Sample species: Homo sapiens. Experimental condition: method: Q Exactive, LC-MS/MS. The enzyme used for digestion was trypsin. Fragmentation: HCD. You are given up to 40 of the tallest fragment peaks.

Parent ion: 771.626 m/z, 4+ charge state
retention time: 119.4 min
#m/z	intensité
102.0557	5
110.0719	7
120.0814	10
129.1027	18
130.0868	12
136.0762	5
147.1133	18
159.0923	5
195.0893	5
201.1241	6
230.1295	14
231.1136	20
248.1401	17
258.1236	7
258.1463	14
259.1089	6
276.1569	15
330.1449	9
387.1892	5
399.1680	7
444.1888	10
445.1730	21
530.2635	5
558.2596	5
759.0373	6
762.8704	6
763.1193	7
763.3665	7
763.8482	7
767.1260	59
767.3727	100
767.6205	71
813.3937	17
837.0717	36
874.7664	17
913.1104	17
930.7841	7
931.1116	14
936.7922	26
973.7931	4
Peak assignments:
| m/z | ion |
|---|---|
| 147.1133 | y(1) +K |
| 276.1569 | y(2) +E |
| 759.0373 | y(18)³⁺ |
| 813.3937 | y(19)³⁺ +Y |
| 837.0717 | y(20)³⁺ +A |
| 874.7664 | y(21)³⁺ +I |
| 913.1104 | y(22)³⁺ +D |
| 129.1027 | y(1)-H2O |
| 130.0868 | y(1)-NH3 |
| 258.1463 | y(2)-H2O |
| 387.1892 | y(3)-H2O |
| 258.1236 | b(2)-H2O |
| 259.1089 | b(2)-NH3 |
| 330.1449 | b(3)-NH3 |
| 444.1888 | b(4)-H2O |
| 445.1730 | b(4)-NH3 |
| 558.2596 | b(5)-NH3 |
| 248.1401 | a(2) |
| 767.1260 | precursor-H2O⁴⁺ |
| 767.3727 | precursor-NH3⁴⁺ |
| 195.0893 | HG internal |
| 102.0557 | imm(E) |
| 110.0719 | imm(H) |
| 120.0814 | imm(F) |
| 136.0762 | imm(Y) |
| 767.6205 | precursor-NH3⁴⁺ M+1 |
Possible sequences: {"QFADIAYNYRHGQPIPRVEYMEEEK": "probable, 90%"}
Modified residues: none | Species: Homo sapiens | Observed mass: 3082.475 Da | Stretches of unproven order: Q1-A3, N8-E23